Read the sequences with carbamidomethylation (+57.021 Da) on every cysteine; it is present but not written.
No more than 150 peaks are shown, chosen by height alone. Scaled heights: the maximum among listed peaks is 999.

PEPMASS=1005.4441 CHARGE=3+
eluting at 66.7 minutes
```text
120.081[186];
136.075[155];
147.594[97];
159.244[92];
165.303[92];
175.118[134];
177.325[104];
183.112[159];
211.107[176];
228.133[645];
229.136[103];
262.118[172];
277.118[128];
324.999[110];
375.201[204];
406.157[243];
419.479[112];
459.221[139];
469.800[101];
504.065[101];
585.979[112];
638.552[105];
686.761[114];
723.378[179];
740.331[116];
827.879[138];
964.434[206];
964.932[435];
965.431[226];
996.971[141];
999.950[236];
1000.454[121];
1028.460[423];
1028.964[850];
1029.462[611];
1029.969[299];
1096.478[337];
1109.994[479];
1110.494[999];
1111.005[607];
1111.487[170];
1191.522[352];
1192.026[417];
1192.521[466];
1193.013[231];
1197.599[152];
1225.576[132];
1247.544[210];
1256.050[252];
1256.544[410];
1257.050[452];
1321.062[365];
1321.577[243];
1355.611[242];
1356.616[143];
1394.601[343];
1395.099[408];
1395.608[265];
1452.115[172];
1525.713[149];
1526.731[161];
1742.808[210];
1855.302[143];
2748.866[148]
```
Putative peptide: INFEEYYGAGESEGIMKDEESLNSFR
Certainty: highly likely, 90%
Modified residues: none
Calculated mass: 3013.3287 Da
Precursor error: -6.1 ppm
Bonds covered: 14 of 25
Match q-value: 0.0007
Precursor neutral mass: 3013.310 Da
Annotated peaks: [(120.081, "F immonium"), (136.075, "Y immonium"), (175.118, "y1"), (211.107, "b2-NH3"), (228.133, "b2"), (229.136, "b2 M+1"), (262.118, "internal NF"), (277.118, "internal FE"), (375.201, "b3"), (406.157, "internal FEE"), (723.378, "y6"), (827.879, "y14²⁺"), (964.434, "y17²⁺"), (964.932, "y17²⁺ M+1"), (965.431, "y17²⁺ M+2"), (999.950, "y18²⁺"), (1000.454, "y18²⁺ M+1"), (1028.460, "y19²⁺"), (1028.964, "y19²⁺ M+1"), (1029.462, "y19²⁺ M+2"), (1029.969, "y19²⁺ M+3"), (1096.478, "y9"), (1109.994, "y20²⁺"), (1110.494, "y20²⁺ M+1"), (1111.005, "y20²⁺ M+2"), (1191.522, "y21²⁺"), (1192.026, "y21²⁺ M+1"), (1192.521, "y21²⁺ M+2"), (1193.013, "y21²⁺ M+3"), (1247.544, "y22-NH3²⁺"), (1256.050, "y22²⁺"), (1256.544, "y22²⁺ M+1"), (1257.050, "y22²⁺ M+2"), (1355.611, "y11"), (1356.616, "y11 M+1"), (1525.713, "y13")]

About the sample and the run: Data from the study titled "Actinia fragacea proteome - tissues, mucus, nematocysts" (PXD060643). The material is from Actinia fragacea. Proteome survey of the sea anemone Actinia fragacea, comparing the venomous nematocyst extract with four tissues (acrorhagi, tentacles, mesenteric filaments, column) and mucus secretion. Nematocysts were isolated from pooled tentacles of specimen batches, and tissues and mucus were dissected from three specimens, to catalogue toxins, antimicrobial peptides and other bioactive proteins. Experimental condition: extract: SDT buffer protein extract, trypsin digest. Enzyme: trypsin. Acquisition instrument: Q Exactive HF.